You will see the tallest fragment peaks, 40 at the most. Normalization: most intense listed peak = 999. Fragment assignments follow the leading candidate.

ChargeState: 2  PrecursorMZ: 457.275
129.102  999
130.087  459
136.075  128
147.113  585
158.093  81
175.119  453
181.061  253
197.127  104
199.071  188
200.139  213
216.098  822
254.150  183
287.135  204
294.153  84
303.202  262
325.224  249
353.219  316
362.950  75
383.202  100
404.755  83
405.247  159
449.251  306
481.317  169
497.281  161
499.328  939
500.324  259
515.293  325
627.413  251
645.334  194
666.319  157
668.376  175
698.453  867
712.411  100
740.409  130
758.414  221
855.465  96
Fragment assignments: 147.11 [y1+ +K], 303.20 [y3+ +GV], 499.33 [y5+ +PV], 627.41 [y6+ +K], 698.45 [y7+ +A], 216.10 [b2+ +SQ], 287.14 [b3+ +A], 668.38 [b7+], 129.10 [y1-H2O+], 130.09 [y1-NH3+], 405.25 [y8-NH3++], 199.07 [b2-NH3+], 197.13 [internal PV], 200.14 [internal AK], 254.15 [internal PVG], 325.22 [internal KPV], 353.22 [internal PVGV]
Shortlist:
1. SQAKPVGVK, secure, 99%
PTMs: none
Explained intensity: 67%
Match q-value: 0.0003
Precursor neutral mass: 912.535 Da
Order taken from the database: S1-Q2, P5-V6

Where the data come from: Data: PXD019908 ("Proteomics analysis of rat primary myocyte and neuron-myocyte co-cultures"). Derived from Rattus norvegicus. Sample details: material: neonatal cardiomyocyte and sympathetic neuron co-culture cells; treatment: co-culture with sympathetic stellate neurons. Protease: trypsin. The instrument in this experiment was Q Exactive.